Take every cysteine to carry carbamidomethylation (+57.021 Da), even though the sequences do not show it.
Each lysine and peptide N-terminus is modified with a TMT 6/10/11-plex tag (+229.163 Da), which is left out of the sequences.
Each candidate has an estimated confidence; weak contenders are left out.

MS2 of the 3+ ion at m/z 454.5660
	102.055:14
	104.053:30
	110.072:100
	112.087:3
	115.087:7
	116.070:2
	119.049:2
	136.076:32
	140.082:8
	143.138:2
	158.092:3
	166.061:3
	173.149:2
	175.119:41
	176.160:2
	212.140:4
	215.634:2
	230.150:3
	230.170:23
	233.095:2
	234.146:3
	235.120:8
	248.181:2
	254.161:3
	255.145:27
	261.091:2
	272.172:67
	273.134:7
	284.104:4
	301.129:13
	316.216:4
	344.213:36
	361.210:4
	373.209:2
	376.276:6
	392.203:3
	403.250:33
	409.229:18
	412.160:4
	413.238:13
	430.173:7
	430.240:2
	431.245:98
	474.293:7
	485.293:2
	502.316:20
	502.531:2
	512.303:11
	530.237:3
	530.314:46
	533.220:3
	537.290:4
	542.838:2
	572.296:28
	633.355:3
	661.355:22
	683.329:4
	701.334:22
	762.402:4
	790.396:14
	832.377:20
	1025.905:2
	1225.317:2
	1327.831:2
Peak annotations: 110.072 imm H | 431.245 b2 | 272.172 y2 | 530.314 b3 | 175.119 y1 | 344.213 b1 | 403.250 a2 | 136.076 imm Y | 104.053 imm M | 572.296 y4 | 255.145 y2-NH3 | 230.170 tag ion | 661.355 b4 | 701.334 y5 | 502.316 a3 | 832.377 y6 | 409.229 y3 | 102.055 imm E | 790.396 b5 | 301.129 internal-YH | 413.238 b2-H2O | 512.303 b3-H2O | 235.120 internal-HP | 430.173 internal-EYH | 273.134 internal-YH-CO | 412.160 internal-EYH-H2O | 683.329 y5-H2O | 762.402 a5 | 316.216 a1 | 158.092 y1-NH3 | 112.087 imm R-NH3 | 392.203 y3-NH3 | 633.355 a4 | 254.161 y2-H2O | 261.091 internal-ME | 233.095 internal-ME-CO
Peptide: NSVMEYHPR (firm)
Molecular formula: C56[13C]4H93N16[15N]O17S
Calculated mass: 1360.6761 Da
Bond coverage: 8 of 8
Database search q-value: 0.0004
From protein: Cyclin-H (CCNH, P51946)
Species: Homo sapiens
Observed mass: 1360.676 Da
Residues whose order the peaks leave open: none

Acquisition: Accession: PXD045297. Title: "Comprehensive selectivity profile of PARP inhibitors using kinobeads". Taxon: Homo sapiens. Conditions of this sample: material: lysate mix of HEK293, K-562, HepG2 cells and placenta; method: kinobeads pull-down, TMT labelled. The proteins were cleaved with trypsin.